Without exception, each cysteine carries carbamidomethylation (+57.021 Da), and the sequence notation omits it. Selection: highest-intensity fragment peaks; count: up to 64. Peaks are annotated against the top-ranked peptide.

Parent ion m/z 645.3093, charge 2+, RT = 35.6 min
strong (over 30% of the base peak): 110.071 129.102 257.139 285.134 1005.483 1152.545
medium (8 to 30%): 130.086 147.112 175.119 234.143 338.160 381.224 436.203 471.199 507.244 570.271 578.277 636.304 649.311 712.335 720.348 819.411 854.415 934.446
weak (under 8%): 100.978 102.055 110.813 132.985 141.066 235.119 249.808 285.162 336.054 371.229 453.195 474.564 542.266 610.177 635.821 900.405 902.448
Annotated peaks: 147.11 y_1+ +K, 234.14 y_2+ +S, 436.20 y_4+ +SD, 507.24 y_5+ +A, 578.28 y_6+ +A, 649.31 y_7+ +A, 720.35 y_8+ +A, 819.41 y_9+ +V, 934.45 y_10+ +D, 1005.48 y_11+ +A, 1152.55 y_12+ +F, 285.13 b_2+ +HF, 471.20 b_4+ +AD, 570.27 b_5+ +V, 712.34 b_7+ +AA, 854.42 b_9+ +AA, 129.10 y_1-H2O+, 130.09 y_1-NH3+, 338.16 b_3-H2O+, 453.20 b_4-H2O+, 257.14 a_2+, 636.30 p-H2O++, 110.07 imm H
Ranking:
1. HFADVAAAASDSK	almost certain, 99%
Formula: C55H84N16O20 | Calculated monoisotopic mass: 1288.6048 Da | Mass error: -0.6 ppm | Order not shown by the fragments: S10-D11

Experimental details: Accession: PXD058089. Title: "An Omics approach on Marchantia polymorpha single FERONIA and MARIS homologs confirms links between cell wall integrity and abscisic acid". The sample was obtained from Marchantia polymorpha. Sample conditions: run type: fraction series; material: thallus with rhizoids; pooled conditions: Tak-1, Tak-2, Mpfer-1, Mpmri-1; extract: strong cation exchange fractionation; fraction: SCX fraction 8. Proteolysis was carried out with trypsin. Peptides were fragmented with HCD and the spectra were recorded on Q Exactive Plus.